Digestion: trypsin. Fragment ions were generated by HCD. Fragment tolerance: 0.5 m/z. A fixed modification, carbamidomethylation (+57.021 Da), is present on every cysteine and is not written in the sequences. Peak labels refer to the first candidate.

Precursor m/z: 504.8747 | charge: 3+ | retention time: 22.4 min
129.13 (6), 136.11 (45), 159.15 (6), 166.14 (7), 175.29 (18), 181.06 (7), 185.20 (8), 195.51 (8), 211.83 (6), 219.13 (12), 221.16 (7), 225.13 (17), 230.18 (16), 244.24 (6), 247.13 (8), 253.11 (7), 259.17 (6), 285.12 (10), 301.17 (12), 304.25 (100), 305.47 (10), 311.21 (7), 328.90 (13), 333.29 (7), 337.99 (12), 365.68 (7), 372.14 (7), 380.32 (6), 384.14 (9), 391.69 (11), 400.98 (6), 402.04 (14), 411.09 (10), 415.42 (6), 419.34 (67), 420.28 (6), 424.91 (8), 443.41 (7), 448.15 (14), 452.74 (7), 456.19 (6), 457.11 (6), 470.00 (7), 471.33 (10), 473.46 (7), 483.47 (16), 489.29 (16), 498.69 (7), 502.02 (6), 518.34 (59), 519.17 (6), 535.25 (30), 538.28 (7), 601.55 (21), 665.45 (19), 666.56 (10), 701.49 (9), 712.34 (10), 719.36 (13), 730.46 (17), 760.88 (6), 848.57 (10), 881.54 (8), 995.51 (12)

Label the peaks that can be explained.
175.29 = y1, 304.25 = y2, 419.34 = y3, 518.34 = y4, 665.45 = y5, 333.29 = y5++, 881.54 = y7, 311.21 = b2, 448.15 = b3, 535.25 = b4, 719.36 = b6, 848.57 = b7, 424.91 = b7++, 995.51 = b8, 489.29 = b8-H2O++, 136.11 = imm. Y, 519.17 = y4 M+1, 666.56 = y5 M+1

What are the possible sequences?
* YM[Oxidation]HSPSEM[Oxidation]VDER, probability 99%

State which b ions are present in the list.
b2, b3, b4, b6, b7 and b8.

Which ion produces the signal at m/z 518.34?
m/z 518.34 represents y4, namely the last 4 residues (VDER), charge 1+.